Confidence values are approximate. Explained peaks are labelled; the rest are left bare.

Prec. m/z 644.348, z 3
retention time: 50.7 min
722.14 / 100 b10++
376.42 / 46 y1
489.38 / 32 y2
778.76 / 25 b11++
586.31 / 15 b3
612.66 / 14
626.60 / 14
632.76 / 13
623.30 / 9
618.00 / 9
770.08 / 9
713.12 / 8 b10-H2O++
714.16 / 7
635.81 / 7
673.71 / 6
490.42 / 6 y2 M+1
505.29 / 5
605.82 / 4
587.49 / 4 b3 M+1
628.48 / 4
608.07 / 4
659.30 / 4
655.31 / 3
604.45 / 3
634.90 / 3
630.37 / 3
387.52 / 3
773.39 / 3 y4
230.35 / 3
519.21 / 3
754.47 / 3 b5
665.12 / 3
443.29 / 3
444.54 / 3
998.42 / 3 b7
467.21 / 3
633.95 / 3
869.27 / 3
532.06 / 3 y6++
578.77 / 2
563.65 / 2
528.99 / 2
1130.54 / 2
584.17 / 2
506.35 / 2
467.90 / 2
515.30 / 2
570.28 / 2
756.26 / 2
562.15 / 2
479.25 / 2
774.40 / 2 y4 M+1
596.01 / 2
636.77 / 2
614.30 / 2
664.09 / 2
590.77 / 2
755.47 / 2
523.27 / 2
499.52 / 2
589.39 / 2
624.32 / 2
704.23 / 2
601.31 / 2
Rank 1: [TMT6plex]-DQLPADEC[Carbamidomethyl]NK[Acetyl]LK[TMT6plex]
Certainty: 0.99
Close rivals: none
Modified residues: a TMT 6/10/11-plex tag on the N-terminus, carbamidomethylation on C8, acetylation on K10 and a TMT 6/10/11-plex tag on K12 | Chemical formula: C77[13C]8H141N19[15N]2O27S | Theoretical neutral mass: 1930.0236 Da | Intensity explained: 56% | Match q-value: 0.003 | Species: Homo sapiens | Neutral mass: 1930.022 Da | Stretches of unproven order: D1-L3, P4-A5, N9-K10

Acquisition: The biological material was derived from Homo sapiens. Enzyme: trypsin. The mass spectrometer used was Orbitrap Fusion, with CID as the fragmentation method. MS2 resolution: low (0.5 m/z tolerance).